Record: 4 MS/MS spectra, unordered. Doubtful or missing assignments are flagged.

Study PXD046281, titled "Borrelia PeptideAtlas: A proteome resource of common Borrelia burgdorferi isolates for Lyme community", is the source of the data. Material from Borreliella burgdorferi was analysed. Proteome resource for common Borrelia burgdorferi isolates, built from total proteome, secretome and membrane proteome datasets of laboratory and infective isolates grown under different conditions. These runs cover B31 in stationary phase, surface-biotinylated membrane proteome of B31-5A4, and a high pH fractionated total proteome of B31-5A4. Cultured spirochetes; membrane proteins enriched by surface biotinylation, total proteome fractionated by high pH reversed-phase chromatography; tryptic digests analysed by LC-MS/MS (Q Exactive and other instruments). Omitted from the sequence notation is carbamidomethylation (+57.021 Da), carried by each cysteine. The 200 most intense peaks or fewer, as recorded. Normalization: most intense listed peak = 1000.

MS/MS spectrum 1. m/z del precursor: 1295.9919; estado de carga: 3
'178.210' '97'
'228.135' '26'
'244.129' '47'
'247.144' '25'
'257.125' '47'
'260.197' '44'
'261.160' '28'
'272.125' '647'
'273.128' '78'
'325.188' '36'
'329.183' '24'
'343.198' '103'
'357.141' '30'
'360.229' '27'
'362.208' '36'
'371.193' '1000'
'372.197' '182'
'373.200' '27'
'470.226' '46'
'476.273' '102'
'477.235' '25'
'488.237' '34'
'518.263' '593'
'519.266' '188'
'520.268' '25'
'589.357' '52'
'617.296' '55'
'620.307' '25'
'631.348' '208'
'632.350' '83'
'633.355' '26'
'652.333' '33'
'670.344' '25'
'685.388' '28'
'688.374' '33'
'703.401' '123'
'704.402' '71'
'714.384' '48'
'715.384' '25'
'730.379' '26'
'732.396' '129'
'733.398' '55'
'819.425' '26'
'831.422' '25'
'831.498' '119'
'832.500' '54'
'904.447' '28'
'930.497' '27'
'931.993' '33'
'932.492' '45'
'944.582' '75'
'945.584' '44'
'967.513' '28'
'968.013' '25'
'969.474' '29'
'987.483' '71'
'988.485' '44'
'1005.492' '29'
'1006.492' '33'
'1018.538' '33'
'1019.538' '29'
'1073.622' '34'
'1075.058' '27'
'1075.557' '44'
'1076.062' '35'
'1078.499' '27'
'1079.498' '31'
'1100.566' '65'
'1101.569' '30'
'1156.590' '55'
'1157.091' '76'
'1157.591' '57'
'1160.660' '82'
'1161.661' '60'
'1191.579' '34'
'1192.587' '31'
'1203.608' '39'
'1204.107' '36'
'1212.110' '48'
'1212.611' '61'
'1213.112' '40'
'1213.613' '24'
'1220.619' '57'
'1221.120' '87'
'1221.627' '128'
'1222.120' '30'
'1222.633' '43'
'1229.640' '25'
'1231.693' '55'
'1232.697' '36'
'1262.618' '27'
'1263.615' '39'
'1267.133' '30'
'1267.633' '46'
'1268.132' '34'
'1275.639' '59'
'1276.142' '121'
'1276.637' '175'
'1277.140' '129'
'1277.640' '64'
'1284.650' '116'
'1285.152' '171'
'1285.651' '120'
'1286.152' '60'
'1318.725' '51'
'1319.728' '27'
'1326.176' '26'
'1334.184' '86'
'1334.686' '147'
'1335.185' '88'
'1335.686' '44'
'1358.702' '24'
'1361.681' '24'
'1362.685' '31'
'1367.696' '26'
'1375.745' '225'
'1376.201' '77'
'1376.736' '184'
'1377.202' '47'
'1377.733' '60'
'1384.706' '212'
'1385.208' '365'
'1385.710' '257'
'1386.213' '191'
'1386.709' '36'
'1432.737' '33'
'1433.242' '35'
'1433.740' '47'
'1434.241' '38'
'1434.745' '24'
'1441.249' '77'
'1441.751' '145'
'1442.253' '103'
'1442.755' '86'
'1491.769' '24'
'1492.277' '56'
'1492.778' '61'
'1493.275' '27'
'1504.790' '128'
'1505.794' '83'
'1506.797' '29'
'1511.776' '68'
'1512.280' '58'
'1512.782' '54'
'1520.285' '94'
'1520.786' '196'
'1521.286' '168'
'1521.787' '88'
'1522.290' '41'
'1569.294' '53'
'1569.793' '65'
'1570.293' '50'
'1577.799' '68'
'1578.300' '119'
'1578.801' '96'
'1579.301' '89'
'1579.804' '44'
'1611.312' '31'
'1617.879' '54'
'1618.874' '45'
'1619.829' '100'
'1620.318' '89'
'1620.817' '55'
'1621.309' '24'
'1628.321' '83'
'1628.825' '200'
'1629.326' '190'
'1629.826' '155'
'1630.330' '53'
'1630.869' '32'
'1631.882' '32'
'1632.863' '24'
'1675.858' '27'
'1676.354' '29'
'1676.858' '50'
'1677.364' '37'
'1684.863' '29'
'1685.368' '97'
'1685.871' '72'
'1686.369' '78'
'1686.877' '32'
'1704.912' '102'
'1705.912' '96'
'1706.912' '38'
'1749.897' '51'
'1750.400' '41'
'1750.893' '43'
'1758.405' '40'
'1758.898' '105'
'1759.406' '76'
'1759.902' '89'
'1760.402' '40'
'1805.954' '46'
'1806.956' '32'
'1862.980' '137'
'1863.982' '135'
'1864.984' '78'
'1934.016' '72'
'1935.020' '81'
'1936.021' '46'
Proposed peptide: (+42.01)-DLVFLTDGTITVQQYNTAGTSLEGSASEIKNLSELK isolated at M+1 - very strong, 99%
Molecular formula: C169H274N42O62
Peak labels: [(260.197, "y(2)"), (476.273, "y(4)"), (589.357, "y(5)"), (703.401, "y(6)"), (831.498, "y(7)"), (944.582, "y(8)"), (1073.622, "y(9)"), (1160.660, "y(10)"), (1231.693, "y(11)"), (1318.725, "y(12)"), (1375.745, "y(13)"), (688.374, "y(13)++"), (1504.790, "y(14)"), (1617.879, "y(15)"), (1704.912, "y(16)"), (1805.954, "y(17)"), (1862.980, "y(18)"), (931.993, "y(18)++"), (1934.016, "y(19)"), (967.513, "y(19)++"), (1075.058, "y(21)++"), (1156.590, "y(22)++"), (1220.619, "y(23)++"), (1284.650, "y(24)++"), (1334.184, "y(25)++"), (1384.706, "y(26)++"), (1441.249, "y(27)++"), (1491.769, "y(28)++"), (1520.285, "y(29)++"), (1577.799, "y(30)++"), (1628.321, "y(31)++"), (1684.863, "y(32)++"), (1758.405, "y(33)++"), (685.388, "y(6)-H2O"), (343.198, "y(6)-H2O++"), (1212.110, "y(23)-NH3++"), (1275.639, "y(24)-H2O++"), (1276.142, "y(24)-NH3++"), (1376.201, "y(26)-NH3++"), (1432.737, "y(27)-NH3++"), (1511.776, "y(29)-NH3++"), (1569.294, "y(30)-NH3++"), (1675.858, "y(32)-H2O++"), (1749.897, "y(33)-NH3++"), (228.135, "internal VQ"), (247.144, "internal VF"), (257.125, "internal QQ"), (261.160, "internal FL"), (329.183, "internal TVQ"), (360.229, "internal LVF"), (362.208, "internal FLT"), (477.235, "internal FLTD"), (519.266, "internal VQQY"), (520.268, "internal VQQY isotope"), (704.402, "y(6) isotope"), (832.500, "y(7) isotope"), (932.492, "y(18)++ isotope"), (945.584, "y(8) isotope"), (968.013, "y(19)++ isotope"), (1075.557, "y(21)++ isotope"), (1076.062, "y(21)++ 2nd isotope"), (1157.091, "y(22)++ isotope"), (1157.591, "y(22)++ 2nd isotope"), (1161.661, "y(10) isotope"), (1212.611, "y(23)-NH3++ isotope"), (1213.112, "y(23)-NH3++ 2nd isotope"), (1213.613, "y(23)-NH3++ 3rd isotope"), (1221.120, "y(23)++ isotope"), (1221.627, "y(23)++ 2nd isotope"), (1222.120, "y(23)++ 3rd isotope"), (1232.697, "y(11) isotope"), (1276.637, "y(24)-NH3++ isotope"), (1277.140, "y(24)-NH3++ 2nd isotope"), (1277.640, "y(24)-NH3++ 3rd isotope"), (1285.152, "y(24)++ isotope"), (1285.651, "y(24)++ 2nd isotope"), (1286.152, "y(24)++ 3rd isotope"), (1319.728, "y(12) isotope"), (1334.686, "y(25)++ isotope"), (1335.185, "y(25)++ 2nd isotope"), (1335.686, "y(25)++ 3rd isotope"), (1376.736, "y(13) isotope"), (1377.733, "y(13) 2nd isotope"), (1385.208, "y(26)++ isotope"), (1385.710, "y(26)++ 2nd isotope"), (1386.213, "y(26)++ 3rd isotope"), (1433.242, "y(27)-NH3++ isotope"), (1433.740, "y(27)-NH3++ 2nd isotope"), (1434.241, "y(27)-NH3++ 3rd isotope"), (1441.751, "y(27)++ isotope"), (1442.253, "y(27)++ 2nd isotope"), (1442.755, "y(27)++ 3rd isotope"), (1492.277, "y(28)++ isotope"), (1492.778, "y(28)++ 2nd isotope"), (1493.275, "y(28)++ 3rd isotope"), (1505.794, "y(14) isotope"), (1506.797, "y(14) 2nd isotope"), (1512.280, "y(29)-NH3++ isotope"), (1512.782, "y(29)-NH3++ 2nd isotope"), (1520.786, "y(29)++ isotope"), (1521.286, "y(29)++ 2nd isotope"), (1521.787, "y(29)++ 3rd isotope"), (1569.793, "y(30)-NH3++ isotope"), (1570.293, "y(30)-NH3++ 2nd isotope"), (1578.300, "y(30)++ isotope"), (1578.801, "y(30)++ 2nd isotope"), (1579.301, "y(30)++ 3rd isotope"), (1618.874, "y(15) isotope"), (1628.825, "y(31)++ isotope"), (1629.326, "y(31)++ 2nd isotope"), (1629.826, "y(31)++ 3rd isotope"), (1676.354, "y(32)-H2O++ isotope"), (1676.858, "y(32)-H2O++ 2nd isotope"), (1677.364, "y(32)-H2O++ 3rd isotope"), (1685.368, "y(32)++ isotope"), (1685.871, "y(32)++ 2nd isotope"), (1686.369, "y(32)++ 3rd isotope"), (1705.912, "y(16) isotope"), (1706.912, "y(16) 2nd isotope"), (1750.400, "y(33)-NH3++ isotope"), (1750.893, "y(33)-NH3++ 2nd isotope"), (1758.898, "y(33)++ isotope"), (1759.406, "y(33)++ 2nd isotope"), (1759.902, "y(33)++ 3rd isotope"), (1806.956, "y(17) isotope"), (1863.982, "y(18) isotope"), (1864.984, "y(18) 2nd isotope"), (1935.020, "y(19) isotope"), (1936.021, "y(19) 2nd isotope")]

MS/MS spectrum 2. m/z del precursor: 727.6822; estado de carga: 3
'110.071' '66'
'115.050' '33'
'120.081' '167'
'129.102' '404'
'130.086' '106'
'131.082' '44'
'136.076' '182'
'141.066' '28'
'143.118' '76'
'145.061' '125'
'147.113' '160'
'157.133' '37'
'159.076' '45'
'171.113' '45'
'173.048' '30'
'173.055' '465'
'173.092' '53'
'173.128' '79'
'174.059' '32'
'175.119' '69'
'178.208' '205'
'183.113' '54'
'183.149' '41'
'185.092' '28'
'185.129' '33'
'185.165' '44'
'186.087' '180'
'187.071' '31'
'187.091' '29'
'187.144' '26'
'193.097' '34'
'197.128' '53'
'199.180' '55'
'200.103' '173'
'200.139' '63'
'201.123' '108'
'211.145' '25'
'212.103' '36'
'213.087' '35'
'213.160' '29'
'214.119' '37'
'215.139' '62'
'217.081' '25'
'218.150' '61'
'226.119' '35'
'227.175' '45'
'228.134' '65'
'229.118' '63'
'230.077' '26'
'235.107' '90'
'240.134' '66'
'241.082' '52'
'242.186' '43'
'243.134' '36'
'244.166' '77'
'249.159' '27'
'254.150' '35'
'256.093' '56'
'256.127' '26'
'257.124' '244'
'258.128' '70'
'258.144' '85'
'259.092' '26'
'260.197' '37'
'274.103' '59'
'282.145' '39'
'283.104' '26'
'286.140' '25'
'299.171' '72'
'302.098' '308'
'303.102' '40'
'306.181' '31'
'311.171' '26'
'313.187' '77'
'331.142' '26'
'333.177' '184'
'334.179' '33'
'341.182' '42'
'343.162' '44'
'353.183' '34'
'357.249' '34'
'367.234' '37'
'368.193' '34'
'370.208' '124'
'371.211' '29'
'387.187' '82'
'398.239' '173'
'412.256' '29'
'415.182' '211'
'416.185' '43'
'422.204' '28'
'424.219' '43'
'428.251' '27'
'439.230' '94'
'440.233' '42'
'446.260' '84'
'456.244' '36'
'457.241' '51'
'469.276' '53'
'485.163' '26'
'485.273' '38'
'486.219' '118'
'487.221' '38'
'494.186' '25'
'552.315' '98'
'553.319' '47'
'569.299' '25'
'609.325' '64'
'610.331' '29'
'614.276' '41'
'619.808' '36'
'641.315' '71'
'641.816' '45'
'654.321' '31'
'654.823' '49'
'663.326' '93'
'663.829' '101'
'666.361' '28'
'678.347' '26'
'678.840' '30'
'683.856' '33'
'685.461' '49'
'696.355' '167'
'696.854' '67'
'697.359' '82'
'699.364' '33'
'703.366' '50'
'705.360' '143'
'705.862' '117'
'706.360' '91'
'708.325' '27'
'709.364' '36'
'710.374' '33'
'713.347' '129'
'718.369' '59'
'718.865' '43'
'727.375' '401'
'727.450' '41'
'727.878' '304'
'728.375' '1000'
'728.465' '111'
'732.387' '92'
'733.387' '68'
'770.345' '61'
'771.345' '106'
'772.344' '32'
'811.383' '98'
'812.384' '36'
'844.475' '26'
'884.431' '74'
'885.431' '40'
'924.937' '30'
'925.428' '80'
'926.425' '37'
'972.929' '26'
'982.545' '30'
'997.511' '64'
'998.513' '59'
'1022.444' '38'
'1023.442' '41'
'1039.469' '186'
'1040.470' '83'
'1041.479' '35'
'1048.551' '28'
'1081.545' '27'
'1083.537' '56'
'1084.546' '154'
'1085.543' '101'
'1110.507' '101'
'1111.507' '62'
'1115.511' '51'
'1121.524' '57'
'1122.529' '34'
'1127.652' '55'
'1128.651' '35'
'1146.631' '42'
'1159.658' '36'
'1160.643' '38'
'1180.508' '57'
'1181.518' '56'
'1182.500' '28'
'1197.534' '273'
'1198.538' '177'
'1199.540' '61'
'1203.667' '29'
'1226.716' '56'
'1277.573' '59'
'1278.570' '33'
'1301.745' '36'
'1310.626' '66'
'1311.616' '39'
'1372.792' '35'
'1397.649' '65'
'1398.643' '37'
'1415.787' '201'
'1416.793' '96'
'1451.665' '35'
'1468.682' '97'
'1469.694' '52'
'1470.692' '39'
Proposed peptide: (+42.01)-EEIAQ(+0.98)VASISANNDSYIGEK - weak, 50% or (+42.01)-EEIAQVASISANNDSYIGEK isolated at M+1 - weak, 40%
Peak labels (first sequence): [(147.113, "y(1)"), (333.177, "y(3)"), (446.260, "y(4)"), (609.325, "y(5)"), (696.355, "y(6)"), (811.383, "y(7)"), (925.428, "y(8)"), (1039.469, "y(9)"), (1110.507, "y(10)"), (1197.534, "y(11)"), (1310.626, "y(12)"), (1397.649, "y(13)"), (1468.682, "y(14)"), (884.431, "y(17)++"), (614.276, "b(5)"), (129.102, "y(1)-H2O"), (130.086, "y(1)-NH3"), (258.144, "y(2)-H2O"), (428.251, "y(4)-H2O"), (678.347, "y(6)-H2O"), (1022.444, "y(9)-NH3"), (1180.508, "y(11)-NH3"), (1451.665, "y(14)-NH3"), (334.179, "internal YIG"), (387.187, "internal Q(+0.98)VAS"), (136.076, "imm. Y"), (610.331, "y(5) isotope"), (697.359, "y(6) isotope"), (812.384, "y(7) isotope"), (926.425, "y(8) isotope"), (1023.442, "y(9)-NH3 isotope"), (1040.470, "y(9) isotope"), (1041.479, "y(9) 2nd isotope"), (1111.507, "y(10) isotope"), (1181.518, "y(11)-NH3 isotope"), (1198.538, "y(11) isotope"), (1199.540, "y(11) 2nd isotope"), (1311.616, "y(12) isotope"), (1398.643, "y(13) isotope"), (1469.694, "y(14) isotope"), (1470.692, "y(14) 2nd isotope")]

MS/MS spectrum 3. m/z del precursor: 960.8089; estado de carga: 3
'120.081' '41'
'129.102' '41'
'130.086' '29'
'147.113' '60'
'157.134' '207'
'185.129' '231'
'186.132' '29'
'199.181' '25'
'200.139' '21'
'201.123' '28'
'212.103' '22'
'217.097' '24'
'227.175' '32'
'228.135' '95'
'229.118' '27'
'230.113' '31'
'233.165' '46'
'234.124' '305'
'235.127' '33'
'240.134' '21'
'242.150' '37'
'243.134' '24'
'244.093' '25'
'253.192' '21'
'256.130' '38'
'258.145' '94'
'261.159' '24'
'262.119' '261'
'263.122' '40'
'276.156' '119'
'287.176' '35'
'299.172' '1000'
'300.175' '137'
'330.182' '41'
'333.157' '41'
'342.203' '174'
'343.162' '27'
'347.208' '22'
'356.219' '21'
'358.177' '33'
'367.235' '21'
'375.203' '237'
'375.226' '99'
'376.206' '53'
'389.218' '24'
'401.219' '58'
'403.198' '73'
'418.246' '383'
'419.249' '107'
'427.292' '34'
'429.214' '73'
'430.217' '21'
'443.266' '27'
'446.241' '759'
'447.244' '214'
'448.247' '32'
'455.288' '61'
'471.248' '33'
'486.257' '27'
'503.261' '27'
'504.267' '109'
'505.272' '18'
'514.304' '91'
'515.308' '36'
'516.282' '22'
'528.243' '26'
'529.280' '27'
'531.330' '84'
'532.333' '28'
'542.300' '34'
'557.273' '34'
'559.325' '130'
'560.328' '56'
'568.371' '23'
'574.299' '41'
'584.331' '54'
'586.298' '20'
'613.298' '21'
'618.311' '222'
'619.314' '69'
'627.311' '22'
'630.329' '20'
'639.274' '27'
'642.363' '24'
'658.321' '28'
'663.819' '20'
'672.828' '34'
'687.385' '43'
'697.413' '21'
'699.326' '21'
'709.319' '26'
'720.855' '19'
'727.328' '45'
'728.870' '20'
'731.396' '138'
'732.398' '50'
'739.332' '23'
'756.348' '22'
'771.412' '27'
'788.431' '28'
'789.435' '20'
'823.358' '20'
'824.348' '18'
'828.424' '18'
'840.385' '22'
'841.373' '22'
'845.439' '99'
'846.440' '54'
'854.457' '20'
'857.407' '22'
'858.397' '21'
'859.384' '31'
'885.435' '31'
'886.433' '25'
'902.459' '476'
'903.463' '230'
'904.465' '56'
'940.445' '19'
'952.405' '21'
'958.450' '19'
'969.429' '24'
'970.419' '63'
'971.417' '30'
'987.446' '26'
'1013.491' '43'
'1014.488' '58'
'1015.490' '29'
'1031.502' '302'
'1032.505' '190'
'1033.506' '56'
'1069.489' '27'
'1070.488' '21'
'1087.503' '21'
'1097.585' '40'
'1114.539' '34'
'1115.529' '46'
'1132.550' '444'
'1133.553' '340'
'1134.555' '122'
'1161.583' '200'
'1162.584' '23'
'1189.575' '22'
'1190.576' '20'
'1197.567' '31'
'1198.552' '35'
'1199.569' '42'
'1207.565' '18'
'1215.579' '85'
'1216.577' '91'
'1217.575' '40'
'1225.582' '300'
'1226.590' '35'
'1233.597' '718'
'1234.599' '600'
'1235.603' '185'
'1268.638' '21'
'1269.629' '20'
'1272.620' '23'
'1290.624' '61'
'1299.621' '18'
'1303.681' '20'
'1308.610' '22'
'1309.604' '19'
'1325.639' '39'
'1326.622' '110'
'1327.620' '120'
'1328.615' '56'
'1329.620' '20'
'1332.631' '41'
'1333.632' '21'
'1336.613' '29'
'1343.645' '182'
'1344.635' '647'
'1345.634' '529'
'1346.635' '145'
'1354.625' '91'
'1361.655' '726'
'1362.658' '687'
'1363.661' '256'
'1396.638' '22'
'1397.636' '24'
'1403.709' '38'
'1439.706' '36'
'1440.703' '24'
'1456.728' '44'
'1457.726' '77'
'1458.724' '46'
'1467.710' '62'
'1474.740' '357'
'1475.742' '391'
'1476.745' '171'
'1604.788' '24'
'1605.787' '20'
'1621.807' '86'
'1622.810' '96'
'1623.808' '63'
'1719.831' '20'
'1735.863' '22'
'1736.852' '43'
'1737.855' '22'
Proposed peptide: SQASRNTSKAIN(+0.98)FIQTTEGNLNEVEK - weak, 50% or SQASRN(+0.98)TSKAINFIQTTEGNLNEVEK - very weak, 15% or SQ(+0.98)ASRNTSKAINFIQTTEGNLNEVEK - very weak, 10% or SQASRNTSKAINFIQTTEGNLNEVEK isolated at M+1 - very weak, 10%
Peak labels (first sequence): [(147.113, "y(1)"), (276.156, "y(2)"), (375.226, "y(3)"), (504.267, "y(4)"), (618.311, "y(5)"), (731.396, "y(6)"), (845.439, "y(7)"), (902.459, "y(8)"), (1132.550, "y(10)"), (1233.597, "y(11)"), (1361.655, "y(12)"), (1474.740, "y(13)"), (1621.807, "y(14)"), (129.102, "y(1)-H2O"), (130.086, "y(1)-NH3"), (258.145, "y(2)-H2O"), (486.257, "y(4)-H2O"), (885.435, "y(8)-NH3"), (1114.539, "y(10)-H2O"), (1115.529, "y(10)-NH3"), (1215.579, "y(11)-H2O"), (1216.577, "y(11)-NH3"), (1343.645, "y(12)-H2O"), (1344.635, "y(12)-NH3"), (1456.728, "y(13)-H2O"), (1457.726, "y(13)-NH3"), (728.870, "y(13)-H2O++"), (1604.788, "y(14)-NH3"), (1440.703, "p++"), (157.134, "internal AI-CO"), (185.129, "internal AI"), (200.139, "internal KA"), (201.123, "internal IN(+0.98)-CO"), (212.103, "internal QT-H2O"), (228.135, "internal NL"), (229.118, "internal IN(+0.98)"), (230.113, "internal QT"), (233.165, "internal FI-CO"), (242.150, "internal IQ"), (244.093, "internal NE"), (261.159, "internal FI"), (287.176, "internal SKA"), (343.162, "internal NEV"), (389.218, "internal FIQ"), (429.214, "internal ASRN"), (120.081, "imm. F"), (186.132, "internal AI isotope"), (430.217, "internal ASRN isotope"), (505.272, "y(4) isotope"), (619.314, "y(5) isotope"), (732.398, "y(6) isotope"), (846.440, "y(7) isotope"), (886.433, "y(8)-NH3 isotope"), (903.463, "y(8) isotope"), (904.465, "y(8) 2nd isotope"), (1133.553, "y(10) isotope"), (1134.555, "y(10) 2nd isotope"), (1217.575, "y(11)-NH3 isotope"), (1234.599, "y(11) isotope"), (1235.603, "y(11) 2nd isotope"), (1345.634, "y(12)-NH3 isotope"), (1346.635, "y(12)-NH3 2nd isotope"), (1362.658, "y(12) isotope"), (1363.661, "y(12) 2nd isotope"), (1458.724, "y(13)-NH3 isotope"), (1475.742, "y(13) isotope"), (1476.745, "y(13) 2nd isotope"), (1605.787, "y(14)-NH3 isotope"), (1622.810, "y(14) isotope"), (1623.808, "y(14) 2nd isotope")]

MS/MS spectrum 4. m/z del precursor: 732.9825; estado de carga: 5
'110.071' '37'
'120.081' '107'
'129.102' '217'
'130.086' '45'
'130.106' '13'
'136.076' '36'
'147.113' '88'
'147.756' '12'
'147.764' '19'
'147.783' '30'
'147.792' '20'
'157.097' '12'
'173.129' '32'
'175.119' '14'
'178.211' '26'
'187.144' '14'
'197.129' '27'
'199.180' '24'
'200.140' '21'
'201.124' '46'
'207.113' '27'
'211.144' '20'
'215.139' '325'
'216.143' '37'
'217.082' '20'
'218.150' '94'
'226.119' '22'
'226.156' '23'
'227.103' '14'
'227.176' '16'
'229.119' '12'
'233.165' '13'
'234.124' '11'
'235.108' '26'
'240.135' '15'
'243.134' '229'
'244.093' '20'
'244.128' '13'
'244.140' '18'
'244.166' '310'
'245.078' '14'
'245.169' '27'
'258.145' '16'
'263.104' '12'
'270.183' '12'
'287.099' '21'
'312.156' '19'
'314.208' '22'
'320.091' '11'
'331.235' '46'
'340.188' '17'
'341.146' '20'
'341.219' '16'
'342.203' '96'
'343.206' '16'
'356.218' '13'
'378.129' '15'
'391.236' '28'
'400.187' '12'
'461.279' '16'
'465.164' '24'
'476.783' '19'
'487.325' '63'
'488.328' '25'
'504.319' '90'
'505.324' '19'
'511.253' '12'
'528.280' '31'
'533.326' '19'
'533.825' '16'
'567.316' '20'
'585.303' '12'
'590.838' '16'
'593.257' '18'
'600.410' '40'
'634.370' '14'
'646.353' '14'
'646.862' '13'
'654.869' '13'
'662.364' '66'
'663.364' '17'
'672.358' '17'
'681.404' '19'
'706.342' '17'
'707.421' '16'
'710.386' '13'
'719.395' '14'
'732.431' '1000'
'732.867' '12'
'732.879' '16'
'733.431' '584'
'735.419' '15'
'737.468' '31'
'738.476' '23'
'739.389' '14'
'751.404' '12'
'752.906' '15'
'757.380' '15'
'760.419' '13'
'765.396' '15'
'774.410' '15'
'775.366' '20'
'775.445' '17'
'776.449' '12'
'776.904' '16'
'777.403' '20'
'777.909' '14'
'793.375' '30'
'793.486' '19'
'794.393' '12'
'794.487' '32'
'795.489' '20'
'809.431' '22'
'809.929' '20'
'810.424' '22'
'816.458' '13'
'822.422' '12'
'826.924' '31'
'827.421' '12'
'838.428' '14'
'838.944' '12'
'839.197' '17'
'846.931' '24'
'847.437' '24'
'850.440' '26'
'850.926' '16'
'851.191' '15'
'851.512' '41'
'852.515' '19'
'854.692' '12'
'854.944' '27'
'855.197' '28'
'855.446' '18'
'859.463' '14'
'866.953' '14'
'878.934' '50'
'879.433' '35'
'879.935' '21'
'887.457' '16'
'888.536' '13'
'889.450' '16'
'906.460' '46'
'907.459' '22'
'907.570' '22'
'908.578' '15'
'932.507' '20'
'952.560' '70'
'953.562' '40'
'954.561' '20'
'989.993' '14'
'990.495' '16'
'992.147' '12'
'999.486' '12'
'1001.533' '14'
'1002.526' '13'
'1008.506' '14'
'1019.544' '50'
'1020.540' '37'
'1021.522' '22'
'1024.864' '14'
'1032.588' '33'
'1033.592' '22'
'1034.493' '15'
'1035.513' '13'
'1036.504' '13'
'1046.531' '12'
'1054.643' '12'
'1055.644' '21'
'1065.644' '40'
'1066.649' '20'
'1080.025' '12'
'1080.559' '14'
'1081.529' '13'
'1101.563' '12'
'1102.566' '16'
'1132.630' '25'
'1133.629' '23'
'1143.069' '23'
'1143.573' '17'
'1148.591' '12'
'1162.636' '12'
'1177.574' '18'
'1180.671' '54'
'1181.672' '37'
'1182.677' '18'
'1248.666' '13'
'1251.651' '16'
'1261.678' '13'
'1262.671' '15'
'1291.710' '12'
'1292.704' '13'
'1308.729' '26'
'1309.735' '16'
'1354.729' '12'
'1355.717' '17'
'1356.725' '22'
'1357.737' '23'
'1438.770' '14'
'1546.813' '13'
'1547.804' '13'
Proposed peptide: IEISFDDKSILIKDNGIGM(+15.99)DEQDLTNHLGVIAK isolated at M+3 - moderate, 80% or IEISFDDKSILIKDN(+0.98)GIGM(+15.99)DEQDLTNHLGVIAK isolated at M+2 - very weak, 20%
Peak labels (first sequence): [(147.113, "y(1)"), (218.150, "y(2)"), (331.235, "y(3)"), (487.325, "y(5)"), (244.166, "y(5)++"), (600.410, "y(6)"), (737.468, "y(7)"), (851.512, "y(8)"), (952.560, "y(9)"), (476.783, "y(9)++"), (1065.644, "y(10)"), (533.326, "y(10)++"), (1180.671, "y(11)"), (590.838, "y(11)++"), (1308.729, "y(12)"), (654.869, "y(12)++"), (719.395, "y(13)++"), (776.904, "y(14)++"), (878.934, "y(16)++"), (1355.717, "y(25)++"), (1101.563, "y(30)+++"), (243.134, "b(2)"), (356.218, "b(3)"), (1148.591, "b(10)"), (1261.678, "b(11)"), (129.102, "y(1)-H2O"), (130.086, "y(1)-NH3"), (200.140, "y(2)-H2O"), (201.124, "y(2)-NH3"), (314.208, "y(3)-NH3"), (1291.710, "y(12)-NH3"), (646.353, "y(12)-NH3++"), (710.386, "y(13)-H2O++"), (846.931, "y(16)-CH4SO++"), (1357.737, "b(12)-NH3"), (215.139, "a(2)"), (157.097, "internal GV"), (199.180, "internal IL-CO"), (207.113, "internal SF-CO"), (217.082, "internal DE-CO"), (227.176, "internal IL"), (229.119, "internal DL"), (235.108, "internal SF"), (244.093, "internal QD"), (244.128, "internal DK"), (245.078, "internal DE"), (263.104, "internal FD"), (270.183, "internal LGV"), (287.099, "internal DNG"), (320.091, "internal GM(+15.99)D"), (341.219, "internal GVIA"), (378.129, "internal FDD"), (400.187, "internal DNGI"), (465.164, "internal SFDD"), (110.071, "imm. H"), (120.081, "imm. F"), (130.106, "y(1)-H2O isotope"), (216.143, "a(2) isotope"), (244.140, "b(2) isotope"), (488.328, "y(5) isotope"), (533.825, "y(10)++ isotope"), (646.862, "y(12)-NH3++ isotope"), (738.476, "y(7) isotope"), (777.403, "y(14)++ isotope"), (777.909, "y(14)++ 2nd isotope"), (847.437, "y(16)-CH4SO++ isotope"), (852.515, "y(8) isotope"), (879.433, "y(16)++ isotope"), (879.935, "y(16)++ 2nd isotope"), (953.562, "y(9) isotope"), (954.561, "y(9) 2nd isotope"), (1066.649, "y(10) isotope"), (1181.672, "y(11) isotope"), (1182.677, "y(11) 2nd isotope"), (1262.671, "b(11) isotope"), (1292.704, "y(12)-NH3 isotope"), (1309.735, "y(12) isotope")]